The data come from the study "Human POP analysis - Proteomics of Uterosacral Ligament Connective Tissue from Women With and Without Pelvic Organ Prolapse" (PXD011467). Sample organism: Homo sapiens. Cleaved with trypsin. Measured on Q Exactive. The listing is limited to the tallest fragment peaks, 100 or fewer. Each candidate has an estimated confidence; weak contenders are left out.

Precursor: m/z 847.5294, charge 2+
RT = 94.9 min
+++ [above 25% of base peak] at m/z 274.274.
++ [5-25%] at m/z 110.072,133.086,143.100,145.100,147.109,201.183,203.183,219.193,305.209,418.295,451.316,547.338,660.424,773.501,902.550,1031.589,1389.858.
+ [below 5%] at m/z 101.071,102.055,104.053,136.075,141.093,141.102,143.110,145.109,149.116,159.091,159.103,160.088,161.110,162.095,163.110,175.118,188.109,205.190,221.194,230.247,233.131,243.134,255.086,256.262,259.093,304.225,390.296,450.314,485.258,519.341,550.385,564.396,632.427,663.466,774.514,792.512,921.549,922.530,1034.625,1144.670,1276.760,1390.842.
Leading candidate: (itraq8)-LEILEELVK(itraq8)
Estimated probability: 99%
Precursor error: -2.6 ppm
Bond coverage: 8 of 8
From protein: Tenascin-X (TNXB, P22105)
Residues: 107-115
Protein's organism: Homo sapiens
Measured neutral mass: 1693.044 Da
Order not fixed by the main ion series: none
Assigned peaks: 102.055: immonium E; 305.209: whole tag; 390.296: a1; 418.295: b1; 451.316: y1; 485.258: internal-EILE; 519.341: a2; 547.338: b2; 550.385: y2; 632.427: a3; 660.424: b3; 663.466: y3; 773.501: b4; 792.512: y4; 902.550: b5; 921.549: y5; 1031.589: b6; 1034.625: y6; 1144.670: b7; 1276.760: y8